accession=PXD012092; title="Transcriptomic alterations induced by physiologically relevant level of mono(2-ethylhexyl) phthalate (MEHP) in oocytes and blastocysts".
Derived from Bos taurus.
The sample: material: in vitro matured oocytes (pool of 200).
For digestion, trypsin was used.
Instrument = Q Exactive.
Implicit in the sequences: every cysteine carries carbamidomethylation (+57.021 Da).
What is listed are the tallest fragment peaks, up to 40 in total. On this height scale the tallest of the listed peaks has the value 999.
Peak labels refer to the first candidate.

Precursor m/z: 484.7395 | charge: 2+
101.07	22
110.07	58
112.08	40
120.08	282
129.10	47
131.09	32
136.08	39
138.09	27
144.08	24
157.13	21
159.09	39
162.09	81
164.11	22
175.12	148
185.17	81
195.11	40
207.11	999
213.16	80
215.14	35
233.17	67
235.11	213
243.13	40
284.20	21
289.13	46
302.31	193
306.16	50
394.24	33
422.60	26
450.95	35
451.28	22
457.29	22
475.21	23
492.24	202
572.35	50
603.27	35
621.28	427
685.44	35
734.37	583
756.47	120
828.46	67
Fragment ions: 175.12 -> y1 +R, 306.16 -> y2 +M, 492.24 -> y3 +W, 621.28 -> y4 +E, 734.37 -> y5 +I, 235.11 -> b2 +SF, 289.13 -> y2-NH3, 475.21 -> y3-NH3, 603.27 -> y4-H2O, 207.11 -> a2, 215.14 -> int. IE-CO, 243.13 -> int. IE, 120.08 -> immonium F, 159.09 -> immonium W
Candidate peptides:
1) SFIEWMR, probability 99%
Mods: none
Chemical formula: C45H65N11O11S
Monoisotopic mass: 967.4586 Da
Precursor mass error: +6.1 ppm
Intensity explained: 71%
Cleavages seen: 5 of 6
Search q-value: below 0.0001
Taxon: Bos taurus
Precursor neutral mass: 967.464 Da
Residues whose order the peaks leave open: S1-F2